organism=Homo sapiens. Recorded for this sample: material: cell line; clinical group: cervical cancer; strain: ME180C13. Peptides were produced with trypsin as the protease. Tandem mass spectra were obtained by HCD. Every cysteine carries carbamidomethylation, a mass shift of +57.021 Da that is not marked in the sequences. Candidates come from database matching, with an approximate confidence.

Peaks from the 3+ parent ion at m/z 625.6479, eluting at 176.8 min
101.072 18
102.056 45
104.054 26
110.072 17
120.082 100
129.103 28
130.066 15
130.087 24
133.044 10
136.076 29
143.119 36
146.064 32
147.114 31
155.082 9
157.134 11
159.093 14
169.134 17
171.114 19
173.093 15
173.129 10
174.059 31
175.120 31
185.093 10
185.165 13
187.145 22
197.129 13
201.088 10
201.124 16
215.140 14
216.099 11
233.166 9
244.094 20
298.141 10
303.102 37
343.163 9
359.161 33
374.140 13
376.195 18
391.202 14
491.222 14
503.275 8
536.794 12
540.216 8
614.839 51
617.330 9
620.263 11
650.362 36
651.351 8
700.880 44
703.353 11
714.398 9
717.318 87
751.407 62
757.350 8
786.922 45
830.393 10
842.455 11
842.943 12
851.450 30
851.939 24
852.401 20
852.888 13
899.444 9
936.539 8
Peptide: [+42.0106]-MEATTAGVGRLEEEALR (90%)
Molecular formula: C77H131N23O29S
Theoretical neutral mass: 1873.9204 Da
Precursor mass error: +0.8 ppm
Cleavages seen: 9 of 16
Taxon: Homo sapiens
Stretches of unproven order: G7-V8, G9-E12, E13-L16
Interpreted peaks: 751.407 is y14++, 614.839 is y11++, 102.056 is immonium E, 786.922 is y15++, 700.880 is y13++, 303.102 is b2+, 650.362 is y12++, 146.064 is a1+, 175.120 is y1+, 174.059 is b1+, 851.450 is y16++, 104.054 is immonium M, 374.140 is b3+, 842.943 is y16-NH3++, 536.794 is y9++, 617.330 is y5+